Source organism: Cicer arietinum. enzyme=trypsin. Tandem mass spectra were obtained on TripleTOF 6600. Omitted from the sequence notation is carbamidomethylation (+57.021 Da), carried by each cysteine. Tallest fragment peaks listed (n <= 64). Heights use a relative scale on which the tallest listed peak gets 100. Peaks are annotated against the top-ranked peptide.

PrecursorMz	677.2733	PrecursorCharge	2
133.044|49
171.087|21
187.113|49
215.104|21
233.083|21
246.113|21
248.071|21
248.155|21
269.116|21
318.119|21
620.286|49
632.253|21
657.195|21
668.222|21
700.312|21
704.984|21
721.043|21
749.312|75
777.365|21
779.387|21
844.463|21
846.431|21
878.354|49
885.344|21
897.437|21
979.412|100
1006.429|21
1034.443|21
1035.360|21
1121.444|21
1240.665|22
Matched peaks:
- 979.412: y8+
- 749.312: y6+
- 133.044: C(cam) immonium
- 620.286: y5+
- 878.354: y7+
- 215.104: b2+
- 318.119: y2-NH3+
- 1121.444: y9-H2O+
Candidates:
1) VDCTEEGDLCR (99%)
Modifications: only the fixed ones | Elemental formula: C51H84N16O23S2 | Mass error: -1.2 ppm | Matched intensity: 43% | Backbone bonds with an ion: 5 of 10 | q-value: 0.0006 | Protein: Protein disulfide-isomerase 5-4 (LOC101493235, A0A1S2YIV6) | Species: Cicer arietinum | Measured neutral mass: 1352.532 Da | Residues the ladder does not order: V1-D2, G7-R11